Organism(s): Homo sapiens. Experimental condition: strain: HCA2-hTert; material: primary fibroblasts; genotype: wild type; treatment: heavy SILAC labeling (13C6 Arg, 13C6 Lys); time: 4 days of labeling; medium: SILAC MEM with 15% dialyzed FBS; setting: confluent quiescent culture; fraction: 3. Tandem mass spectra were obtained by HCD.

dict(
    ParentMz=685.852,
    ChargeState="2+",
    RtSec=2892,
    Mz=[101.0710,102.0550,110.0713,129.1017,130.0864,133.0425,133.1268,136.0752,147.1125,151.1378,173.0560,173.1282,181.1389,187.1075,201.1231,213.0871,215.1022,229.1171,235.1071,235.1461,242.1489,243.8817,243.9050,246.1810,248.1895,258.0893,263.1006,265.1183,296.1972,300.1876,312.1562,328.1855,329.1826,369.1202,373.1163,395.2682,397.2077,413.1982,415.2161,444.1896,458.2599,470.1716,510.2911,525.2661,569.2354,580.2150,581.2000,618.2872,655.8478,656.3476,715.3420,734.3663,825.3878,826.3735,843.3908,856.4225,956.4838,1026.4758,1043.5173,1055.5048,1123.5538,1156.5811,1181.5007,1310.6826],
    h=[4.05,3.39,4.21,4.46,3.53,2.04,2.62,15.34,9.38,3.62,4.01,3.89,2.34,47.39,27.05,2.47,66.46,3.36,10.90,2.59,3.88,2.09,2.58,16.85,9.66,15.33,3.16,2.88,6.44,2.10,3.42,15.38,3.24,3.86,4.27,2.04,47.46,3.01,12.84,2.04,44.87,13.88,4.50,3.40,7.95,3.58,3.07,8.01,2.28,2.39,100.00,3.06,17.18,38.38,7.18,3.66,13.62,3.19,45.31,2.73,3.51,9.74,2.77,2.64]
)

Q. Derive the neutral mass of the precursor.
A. The expression (m/z − 1.00728) × 2 evaluates to 1369.689 Da.

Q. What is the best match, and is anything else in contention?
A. DVISIQPC[Carbamidomethyl]PDVK
Certainty: 0.99
Runners-up: -

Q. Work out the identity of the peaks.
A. 147.1125 [y1] | 246.1810 [y2] | 458.2599 [y4] | 618.2872 [y5] | 715.3420 [y6] | 956.4838 [y8] | 1043.5173 [y9] | 215.1022 [b2] | 328.1855 [b3] | 415.2161 [b4] | 129.1017 [y1-18] | 130.0864 [y1-17] | 825.3878 [y7-18] | 826.3735 [y7-17] | 413.1982 [y7-18(2+)] | 397.2077 [b4-18] | 510.2911 [b5-18] | 187.1075 [a2] | 300.1876 [a3] | 173.1282 [int. IS-28] | 201.1231 [int. IS] | 213.0871 [int. PD] | 242.1489 [int. IQ] | 258.0893 [int. PC[Carbamidomethyl]] | 312.1562 [int. PDV] | 329.1826 [int. SIQ] | 373.1163 [int. C[Carbamidomethyl]PD] | 470.1716 [int. PC[Carbamidomethyl]PD] | 569.2354 [int. PC[Carbamidomethyl]PDV] | 101.0710 [immonium Q] | 133.0425 [immonium C(cam)]

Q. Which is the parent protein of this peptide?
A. Transitional endoplasmic reticulum ATPase (VCP, P55072), residues 98 to 109.

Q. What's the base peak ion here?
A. The annotation at m/z 715.3420 is y6, which stands for the last 6 residues (PCPDVK), charge 1+.

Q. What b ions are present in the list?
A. b2, b3 and b4.